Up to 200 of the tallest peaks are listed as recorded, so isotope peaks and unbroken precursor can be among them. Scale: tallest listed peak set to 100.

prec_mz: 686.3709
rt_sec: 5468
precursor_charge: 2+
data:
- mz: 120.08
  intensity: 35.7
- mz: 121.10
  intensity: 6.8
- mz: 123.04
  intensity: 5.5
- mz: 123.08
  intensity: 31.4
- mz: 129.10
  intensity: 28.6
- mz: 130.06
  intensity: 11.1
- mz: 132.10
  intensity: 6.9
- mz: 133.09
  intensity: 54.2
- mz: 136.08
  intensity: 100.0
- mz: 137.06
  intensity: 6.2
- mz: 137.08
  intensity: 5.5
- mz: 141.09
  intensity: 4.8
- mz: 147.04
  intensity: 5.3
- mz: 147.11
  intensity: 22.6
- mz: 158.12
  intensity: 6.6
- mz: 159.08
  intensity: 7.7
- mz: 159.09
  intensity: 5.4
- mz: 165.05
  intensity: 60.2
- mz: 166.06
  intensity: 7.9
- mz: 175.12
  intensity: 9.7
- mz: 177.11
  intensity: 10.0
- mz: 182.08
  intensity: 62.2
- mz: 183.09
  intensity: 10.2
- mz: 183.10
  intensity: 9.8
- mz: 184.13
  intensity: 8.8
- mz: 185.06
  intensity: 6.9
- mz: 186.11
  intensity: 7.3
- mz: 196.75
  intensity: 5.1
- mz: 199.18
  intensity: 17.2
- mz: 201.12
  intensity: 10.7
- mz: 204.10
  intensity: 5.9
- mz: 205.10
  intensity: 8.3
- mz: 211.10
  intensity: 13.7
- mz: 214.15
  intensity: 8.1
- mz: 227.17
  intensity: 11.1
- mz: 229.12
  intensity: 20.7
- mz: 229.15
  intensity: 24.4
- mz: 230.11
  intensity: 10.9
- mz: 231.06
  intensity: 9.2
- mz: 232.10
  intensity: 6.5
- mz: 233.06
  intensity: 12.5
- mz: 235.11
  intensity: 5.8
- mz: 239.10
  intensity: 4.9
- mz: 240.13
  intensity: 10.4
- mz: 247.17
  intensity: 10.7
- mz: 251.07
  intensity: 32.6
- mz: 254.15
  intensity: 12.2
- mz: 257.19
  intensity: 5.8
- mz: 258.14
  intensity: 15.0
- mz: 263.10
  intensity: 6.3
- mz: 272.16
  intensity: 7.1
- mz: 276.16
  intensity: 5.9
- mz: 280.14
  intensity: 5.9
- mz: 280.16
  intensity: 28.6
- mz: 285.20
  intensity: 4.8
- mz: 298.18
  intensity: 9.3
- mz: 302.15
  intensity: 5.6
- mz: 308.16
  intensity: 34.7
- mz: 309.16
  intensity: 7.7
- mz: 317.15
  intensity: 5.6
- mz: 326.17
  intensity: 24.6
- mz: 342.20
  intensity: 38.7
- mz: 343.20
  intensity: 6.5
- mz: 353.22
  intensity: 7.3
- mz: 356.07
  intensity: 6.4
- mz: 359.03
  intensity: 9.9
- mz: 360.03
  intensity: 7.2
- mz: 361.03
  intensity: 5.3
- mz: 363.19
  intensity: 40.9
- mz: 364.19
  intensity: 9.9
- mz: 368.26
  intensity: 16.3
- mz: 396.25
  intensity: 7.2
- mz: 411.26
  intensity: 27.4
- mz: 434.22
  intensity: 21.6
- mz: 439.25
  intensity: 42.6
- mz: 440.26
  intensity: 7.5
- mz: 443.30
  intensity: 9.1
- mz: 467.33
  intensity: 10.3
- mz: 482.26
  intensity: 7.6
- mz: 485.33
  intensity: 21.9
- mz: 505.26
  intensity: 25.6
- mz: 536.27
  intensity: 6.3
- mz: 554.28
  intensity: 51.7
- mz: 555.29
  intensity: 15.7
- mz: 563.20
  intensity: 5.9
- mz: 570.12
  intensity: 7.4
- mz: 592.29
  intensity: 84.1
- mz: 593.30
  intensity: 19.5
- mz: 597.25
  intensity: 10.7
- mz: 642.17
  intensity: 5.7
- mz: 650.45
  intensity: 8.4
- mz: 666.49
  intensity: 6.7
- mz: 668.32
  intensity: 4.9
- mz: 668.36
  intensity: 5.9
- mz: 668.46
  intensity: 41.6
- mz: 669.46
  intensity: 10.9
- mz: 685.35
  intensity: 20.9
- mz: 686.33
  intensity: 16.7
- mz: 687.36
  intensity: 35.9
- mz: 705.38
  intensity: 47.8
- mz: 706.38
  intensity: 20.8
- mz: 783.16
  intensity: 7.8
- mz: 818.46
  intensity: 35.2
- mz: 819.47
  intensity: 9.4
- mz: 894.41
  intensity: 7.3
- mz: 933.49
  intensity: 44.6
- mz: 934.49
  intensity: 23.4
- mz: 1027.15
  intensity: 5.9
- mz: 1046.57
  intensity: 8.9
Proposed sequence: (-17.03)-QTLLDLISAASEK
ID confidence: confident
Modifications: cyclisation to pyroglutamate on the N-terminus
Theoretical neutral mass: 1370.7293 Da
Share of listed intensity explained: 42%
Bond coverage: 10 of 12
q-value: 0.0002
Source protein: RNA helicase (PTSG_06940, F2UF88)
Measured neutral mass: 1370.727 Da
Ions assigned: y1-H2O = 129.10, y1 = 147.11, int SAA = 230.11, int ISA-H2O = 254.15, y2-H2O = 258.14, int ISA = 272.16, y2 = 276.16, a3 = 298.18, b3-H2O = 308.16, b3-H2O 13C = 309.16, int SAAS = 317.15, b3 = 326.17, int LLD = 342.20, int LLD 13C = 343.20, y3 = 363.19, y3 13C = 364.19, a4 = 411.26, y4 = 434.22, b4 = 439.25, b4 13C = 440.26, y5 = 505.26, b5-H2O = 536.27, b5 = 554.28, b5 13C = 555.29, y6 = 592.29, y6 13C = 593.30, y7 = 705.38, y7 13C = 706.38, y8 = 818.46, y8 13C = 819.47, y9 = 933.49, y9 13C = 934.49, y10 = 1046.57

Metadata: Photoaffinity probe (7.5 µM) labelling with UV crosslinking, then click chemistry to biotin-TAMRA. Streptavidin enrichment with on-bead trypsin/Lys-C digestion, or in-gel digestion. Nano-LC on a 50 cm C18 column, DDA on Q Exactive Plus/HF. The proteins were cleaved with trypsin.